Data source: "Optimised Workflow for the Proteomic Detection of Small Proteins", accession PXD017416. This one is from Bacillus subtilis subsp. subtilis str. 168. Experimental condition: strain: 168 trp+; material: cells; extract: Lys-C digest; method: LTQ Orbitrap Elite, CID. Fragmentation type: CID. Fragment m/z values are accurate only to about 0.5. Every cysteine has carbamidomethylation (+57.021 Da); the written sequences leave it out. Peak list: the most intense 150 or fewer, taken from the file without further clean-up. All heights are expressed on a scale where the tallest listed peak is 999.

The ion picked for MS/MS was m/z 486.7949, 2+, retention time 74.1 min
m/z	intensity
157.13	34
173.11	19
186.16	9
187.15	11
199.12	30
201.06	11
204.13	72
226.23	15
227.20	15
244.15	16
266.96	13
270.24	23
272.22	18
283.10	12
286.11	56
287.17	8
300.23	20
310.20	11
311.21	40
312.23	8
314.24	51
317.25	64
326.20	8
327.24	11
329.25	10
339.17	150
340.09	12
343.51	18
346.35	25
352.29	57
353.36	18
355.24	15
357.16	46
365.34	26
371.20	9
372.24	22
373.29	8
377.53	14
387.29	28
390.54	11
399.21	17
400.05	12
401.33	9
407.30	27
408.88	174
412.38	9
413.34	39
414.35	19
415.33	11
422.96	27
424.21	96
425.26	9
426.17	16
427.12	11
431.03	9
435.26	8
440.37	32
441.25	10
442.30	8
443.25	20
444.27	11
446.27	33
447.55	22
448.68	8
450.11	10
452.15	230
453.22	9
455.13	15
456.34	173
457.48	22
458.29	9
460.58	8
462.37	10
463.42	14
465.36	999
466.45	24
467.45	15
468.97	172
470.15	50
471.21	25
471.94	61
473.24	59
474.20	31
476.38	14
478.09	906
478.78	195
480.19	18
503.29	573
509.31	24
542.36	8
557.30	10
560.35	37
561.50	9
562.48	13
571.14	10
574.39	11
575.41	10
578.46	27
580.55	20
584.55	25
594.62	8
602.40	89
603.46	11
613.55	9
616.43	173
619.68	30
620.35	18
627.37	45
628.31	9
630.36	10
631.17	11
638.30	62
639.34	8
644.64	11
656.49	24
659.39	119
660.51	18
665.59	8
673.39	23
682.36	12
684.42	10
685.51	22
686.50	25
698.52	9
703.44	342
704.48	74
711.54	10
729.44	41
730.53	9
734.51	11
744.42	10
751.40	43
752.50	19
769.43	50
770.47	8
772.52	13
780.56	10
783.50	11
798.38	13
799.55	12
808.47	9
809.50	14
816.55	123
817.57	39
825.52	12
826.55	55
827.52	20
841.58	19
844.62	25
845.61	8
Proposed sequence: (+43.01)-LLTERLGK
ID confidence: high
Modified residues: carbamylation on the N-terminus; Monoisotopic mass: 971.5764 Da; Protein: Enolase (eno, P37869); Protein positions: 300-307; Protein's organism: Bacillus subtilis; Neutral mass: 971.575 Da
Peak identities: [(157.13, "b1"), (204.13, "y2"), (270.24, "b2"), (317.25, "y3"), (408.88, "y7^2"), (456.34, "y4-NH3"), (457.48, "y4-NH3 13C"), (478.09, "parent-H2O^2"), (602.40, "y5"), (603.46, "y5 13C"), (638.30, "b5-H2O"), (656.49, "b5"), (685.51, "y6-H2O"), (686.50, "y6-NH3"), (703.44, "y6"), (704.48, "y6 13C"), (751.40, "b6-H2O"), (769.43, "b6"), (770.47, "b6 13C"), (816.55, "y7"), (817.57, "y7 13C"), (826.55, "b7"), (827.52, "b7 13C")]